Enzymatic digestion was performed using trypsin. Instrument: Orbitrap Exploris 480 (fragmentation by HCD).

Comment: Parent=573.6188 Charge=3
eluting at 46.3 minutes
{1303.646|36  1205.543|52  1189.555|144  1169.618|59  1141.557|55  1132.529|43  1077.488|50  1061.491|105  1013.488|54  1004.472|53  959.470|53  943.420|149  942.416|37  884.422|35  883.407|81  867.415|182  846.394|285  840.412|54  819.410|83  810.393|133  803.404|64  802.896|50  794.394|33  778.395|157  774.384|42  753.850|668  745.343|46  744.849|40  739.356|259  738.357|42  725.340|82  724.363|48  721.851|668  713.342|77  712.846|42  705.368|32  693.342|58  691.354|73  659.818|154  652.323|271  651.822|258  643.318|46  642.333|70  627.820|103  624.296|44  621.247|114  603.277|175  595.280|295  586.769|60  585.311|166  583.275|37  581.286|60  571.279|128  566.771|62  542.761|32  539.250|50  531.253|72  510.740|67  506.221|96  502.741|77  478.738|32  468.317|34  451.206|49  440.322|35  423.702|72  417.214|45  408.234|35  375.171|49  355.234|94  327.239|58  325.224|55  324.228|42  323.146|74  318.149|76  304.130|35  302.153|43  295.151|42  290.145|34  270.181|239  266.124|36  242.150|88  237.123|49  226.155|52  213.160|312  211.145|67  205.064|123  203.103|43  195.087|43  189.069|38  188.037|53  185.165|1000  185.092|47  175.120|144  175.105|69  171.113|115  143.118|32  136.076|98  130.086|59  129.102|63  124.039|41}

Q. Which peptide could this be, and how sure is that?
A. VLGM(ox)IGAGHQSAFQMR - high, 99%

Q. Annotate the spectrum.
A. a2 185.165, y14^2 753.850, y14-CH4SO^2 721.851, b2 213.160, y11^2 595.280, y5 652.323, y6 739.356, y12^2 651.822, b3 270.181, y7 867.415, y15-CH4SO^2 778.395, y1 175.120, y11 1189.555, y15^2 810.393, GM(ox) internal 205.064, LG internal 171.113, y9 1061.491, IGA internal 242.150, y13^2 725.340, y8^2 502.741, y5-NH3^2 318.149, GHQ internal 323.146, y9^2 531.253, y10^2 566.771, y4 581.286, y11-NH3^2 586.769, y13-CH4SO^2 693.342, y8 1004.472, GM(ox)IG internal 375.171, y14-NH3^2 745.343, b13^2 643.318, b4 417.214, GH internal 195.087, y10 1132.529, y14-H2O^2 744.849, HQ internal 266.124, LG-CO internal 143.118